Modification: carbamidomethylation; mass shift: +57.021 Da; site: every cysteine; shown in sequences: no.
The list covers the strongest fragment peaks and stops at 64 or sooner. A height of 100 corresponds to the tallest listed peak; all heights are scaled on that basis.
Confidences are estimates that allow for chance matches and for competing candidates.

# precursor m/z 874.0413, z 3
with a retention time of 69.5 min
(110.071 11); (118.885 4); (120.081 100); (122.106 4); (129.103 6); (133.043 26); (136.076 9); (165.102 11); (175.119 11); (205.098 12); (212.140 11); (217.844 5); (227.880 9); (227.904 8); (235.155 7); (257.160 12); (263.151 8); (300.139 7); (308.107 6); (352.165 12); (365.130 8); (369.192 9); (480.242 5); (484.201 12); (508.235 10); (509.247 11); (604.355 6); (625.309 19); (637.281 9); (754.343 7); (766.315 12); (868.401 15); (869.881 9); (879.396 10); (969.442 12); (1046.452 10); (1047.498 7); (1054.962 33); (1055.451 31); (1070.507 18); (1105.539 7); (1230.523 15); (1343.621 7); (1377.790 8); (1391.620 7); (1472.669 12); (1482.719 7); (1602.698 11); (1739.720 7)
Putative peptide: FGFCPMAAHEEICTTNEGVMYR
Reliability: confident, 99%
Runners-up: n/a
Mods: only the fixed ones
Calculated mass: 2619.1015 Da
Precursor error: +0.2 ppm
Bond coverage: 12 of 21
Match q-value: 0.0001
Species: Homo sapiens
Observed mass: 2619.102 Da
Residues whose order the peaks leave open: F1-G2, P5-A8, H9-E10, N16-E17, G18-Y21
Peaks accounted for: 120.081 F immonium, 1054.962 y18++, 133.043 C(cam) immonium, 625.309 y5, 1070.507 y9, 868.401 y7, 1230.523 y10, 205.098 b2, 352.165 b3, 1472.669 y12, 969.442 y8, 110.071 H immonium, 175.119 y1, 508.235 int. PMAAH, 1046.452 y18-NH3++, 869.881 y14++, 637.281 int. PMAAHE, 136.076 Y immonium, 365.130 int. GFC, 1343.621 y11, 300.139 int. PMA, 308.107 int. FC

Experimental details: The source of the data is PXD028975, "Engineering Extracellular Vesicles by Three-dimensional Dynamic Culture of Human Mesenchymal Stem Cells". Species: Homo sapiens. The peptides result from digestion with trypsin. For these measurements the instrument was Q Exactive HF.